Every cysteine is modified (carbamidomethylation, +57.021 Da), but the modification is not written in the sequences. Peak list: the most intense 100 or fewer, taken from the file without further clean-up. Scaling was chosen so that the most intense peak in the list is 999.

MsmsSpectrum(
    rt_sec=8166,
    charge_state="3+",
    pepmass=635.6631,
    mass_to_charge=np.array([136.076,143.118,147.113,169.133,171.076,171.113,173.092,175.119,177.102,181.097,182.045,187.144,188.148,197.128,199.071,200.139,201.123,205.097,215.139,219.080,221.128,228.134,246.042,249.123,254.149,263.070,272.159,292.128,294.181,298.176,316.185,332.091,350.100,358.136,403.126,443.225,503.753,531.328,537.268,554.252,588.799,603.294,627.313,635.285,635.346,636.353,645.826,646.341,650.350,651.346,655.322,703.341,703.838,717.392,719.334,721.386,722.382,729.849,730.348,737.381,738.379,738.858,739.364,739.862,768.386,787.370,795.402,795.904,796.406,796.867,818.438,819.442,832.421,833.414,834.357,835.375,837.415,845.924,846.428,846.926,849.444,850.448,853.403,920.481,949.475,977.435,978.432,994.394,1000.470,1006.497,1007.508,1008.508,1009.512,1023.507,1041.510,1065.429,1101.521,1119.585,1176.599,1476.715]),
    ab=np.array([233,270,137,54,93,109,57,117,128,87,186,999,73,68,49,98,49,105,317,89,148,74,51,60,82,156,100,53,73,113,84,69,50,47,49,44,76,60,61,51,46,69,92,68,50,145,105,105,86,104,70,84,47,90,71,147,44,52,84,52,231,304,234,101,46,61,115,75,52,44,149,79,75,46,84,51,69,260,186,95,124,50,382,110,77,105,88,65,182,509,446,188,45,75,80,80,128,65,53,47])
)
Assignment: TLTIADNGIGMTADEVKR, probability 99%
Modifications: none; Chemical formula: C79H137N23O29S; Intensity explained: 50%; Cleavages seen: 14 of 17; Neutral mass: 1903.967 Da
Annotated peaks: 187.14 -> a2, 1006.50 -> y9, 1007.51 -> y9 M+1, 215.14 -> b2, 738.86 -> y14²⁺, 845.92 -> y16²⁺, 739.36 -> y14²⁺ M+1, 1008.51 -> y9 M+2, 846.43 -> y16²⁺ M+1, 818.44 -> y7, 175.12 -> y1, 795.40 -> y15²⁺, 298.18 -> b3-H2O, 646.34 -> y5, 645.83 -> y12²⁺, 739.86 -> y14²⁺ M+2, 846.93 -> y16²⁺ M+2, 717.39 -> y6, 730.35 -> y14-NH3²⁺, 703.34 -> y13²⁺, 316.19 -> b3, 819.44 -> y7 M+1, 949.48 -> y8, 503.75 -> y9²⁺, 795.90 -> y15²⁺ M+1, 228.13 -> int. GIG, 188.15 -> a2 M+1, 837.42 -> y16-NH3²⁺, 197.13 -> b2-H2O, 1119.59 -> y10, 531.33 -> y4, 1176.60 -> y11, 796.41 -> y15²⁺ M+2, 729.85 -> y14-H2O²⁺, 358.14 -> int. ADNG, 703.84 -> y13²⁺ M+1, 1476.72 -> y14, 768.39 -> b8-H2O, 588.80 -> y11²⁺, 1009.51 -> y9 M+3
Probably co-isolated: GLTFDSGGYNLK (2+, m/z 636.32): 147.11 -> y1, 171.11 -> b2, 272.16 -> b3, 651.35 -> y6, 738.38 -> y7, 853.40 -> y8, 1000.47 -> y9, 1101.52 -> y10

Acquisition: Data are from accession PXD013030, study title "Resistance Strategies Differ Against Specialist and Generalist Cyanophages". Experimental condition: organism: Synechococcus; treatment: uninfected. The protease used was trypsin. Instrument: Q Exactive; fragmentation: HCD.